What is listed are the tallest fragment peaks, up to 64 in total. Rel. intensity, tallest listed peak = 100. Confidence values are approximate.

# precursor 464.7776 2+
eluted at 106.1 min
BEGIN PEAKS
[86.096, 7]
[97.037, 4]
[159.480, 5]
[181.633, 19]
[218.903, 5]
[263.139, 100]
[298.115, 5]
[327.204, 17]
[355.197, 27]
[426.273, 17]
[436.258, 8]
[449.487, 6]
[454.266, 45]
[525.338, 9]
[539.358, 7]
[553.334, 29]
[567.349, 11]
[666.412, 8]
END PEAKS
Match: VPTGVVIPF
Estimated confidence: very high
Other contenders: none found
PTMs: none
Chemical formula: C46H73N9O11
Monoisotopic mass: 927.5430 Da
Mass error: -2.5 ppm
Share of listed intensity explained: 85%
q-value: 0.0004
Observed mass: 927.541 Da
Termini: one end was not made by the enzyme
Stretches of unproven order: V1-G4, P8-F9
Marked peaks: 263.14 is y2+, 355.20 is b4+, 454.27 is b5+, 553.33 is b6+, 666.41 is b7+, 436.26 is b5-H2O+, 327.20 is a4+, 426.27 is a5+, 525.34 is a6+, 567.35 is int(PTGVVI), 86.10 is immonium L/I

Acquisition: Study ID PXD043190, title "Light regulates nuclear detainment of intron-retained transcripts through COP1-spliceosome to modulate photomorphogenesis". Species sampled: Arabidopsis thaliana. Recorded for this sample: genotype: DCS2 overexpression (YFP tag); treatment: immunoprecipitation bait DCS2 (YFP tag). Protease: trypsin. Fragmentation: HCD; instrument: Orbitrap Fusion.